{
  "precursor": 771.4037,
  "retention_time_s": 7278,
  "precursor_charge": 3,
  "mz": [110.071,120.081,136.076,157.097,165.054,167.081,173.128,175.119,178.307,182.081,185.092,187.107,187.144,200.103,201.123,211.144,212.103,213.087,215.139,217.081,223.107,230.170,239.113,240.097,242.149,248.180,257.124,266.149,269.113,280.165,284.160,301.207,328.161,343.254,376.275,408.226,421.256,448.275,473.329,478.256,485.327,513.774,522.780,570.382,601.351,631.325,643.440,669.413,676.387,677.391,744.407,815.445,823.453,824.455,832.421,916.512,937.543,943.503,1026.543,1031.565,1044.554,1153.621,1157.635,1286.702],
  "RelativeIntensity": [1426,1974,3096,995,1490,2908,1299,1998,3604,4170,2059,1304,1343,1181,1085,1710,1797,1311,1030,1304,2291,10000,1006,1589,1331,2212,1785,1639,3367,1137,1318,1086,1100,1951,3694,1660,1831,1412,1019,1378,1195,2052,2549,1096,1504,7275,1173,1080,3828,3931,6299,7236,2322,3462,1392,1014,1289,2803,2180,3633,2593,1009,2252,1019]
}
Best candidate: [TMT6plex]-TNGELAQTLQQAYLPSVSY - 90%
Modified residues: a TMT 6/10/11-plex tag on the N-terminus | Formula: C100[13C]4H163N24[15N]O34 | Calculated monoisotopic mass: 2311.1899 Da | Share of listed intensity explained: 38% | Bond coverage: 8 of 18 | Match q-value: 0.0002 | Protein match: Chymotrypsin-like elastase family member 1 (Cela1, Q91X79) | Position in protein: 163-181 | Species: Mus musculus | Observed mass: 2311.189 Da | Peptide ends: one end was not made by the enzyme
Annotation: 182.081 [y1], 269.113 [y2], 631.325 [b4], 744.407 [b5], 815.445 [b6], 943.503 [b7], 1044.554 [b8], 1157.635 [b9], 1026.543 [b8-H2O], 266.149 [int(PSV-H2O)], 284.160 [int(PSV)], 328.161 [int(QQA)], 136.076 [imm(Y)], 230.170 [intact tag]

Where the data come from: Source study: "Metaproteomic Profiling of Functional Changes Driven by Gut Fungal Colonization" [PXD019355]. The biological source of the sample is Mus musculus. Enzyme: trypsin. Acquisition: HCD on Orbitrap Fusion Lumos.